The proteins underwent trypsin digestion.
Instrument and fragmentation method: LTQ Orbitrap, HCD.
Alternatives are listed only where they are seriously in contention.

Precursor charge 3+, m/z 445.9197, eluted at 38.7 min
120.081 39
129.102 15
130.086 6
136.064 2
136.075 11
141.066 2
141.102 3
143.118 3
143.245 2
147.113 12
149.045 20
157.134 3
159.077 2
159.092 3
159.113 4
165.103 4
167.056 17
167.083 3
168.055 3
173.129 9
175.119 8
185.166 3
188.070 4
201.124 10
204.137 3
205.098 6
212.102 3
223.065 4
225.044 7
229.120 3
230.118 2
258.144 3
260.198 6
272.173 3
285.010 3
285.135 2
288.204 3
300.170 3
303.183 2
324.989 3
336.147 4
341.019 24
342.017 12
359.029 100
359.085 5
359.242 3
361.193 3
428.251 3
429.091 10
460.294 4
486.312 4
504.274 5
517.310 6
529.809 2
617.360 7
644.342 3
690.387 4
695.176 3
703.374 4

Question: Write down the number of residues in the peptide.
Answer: Residues: 12.

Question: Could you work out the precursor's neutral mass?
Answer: In daltons, 1334.737, from (m/z − 1.00728) × 3.

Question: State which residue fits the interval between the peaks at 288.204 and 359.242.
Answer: Taking the difference yields 71.038, in agreement with alanine (A), residue mass 71.037.

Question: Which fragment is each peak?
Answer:
  175.12 y1+ +R
  288.20 y2+ +L
  359.24 y3+ +A
  460.29 y4+ +T
  517.31 y5+ +G
  703.37 y7+ +GE
  486.31 b4+
  120.08 imm(F)

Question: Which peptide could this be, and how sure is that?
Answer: KPLFFGEGTALR 99%

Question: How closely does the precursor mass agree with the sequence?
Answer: The mass error is +1.9 ppm, as the calculated m/z is 445.9188.

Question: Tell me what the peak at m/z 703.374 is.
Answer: The ion observed at m/z 703.374 is y7+. It represents the last 7 residues (GEGTALR), charge 1+.

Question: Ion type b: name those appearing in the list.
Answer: b4.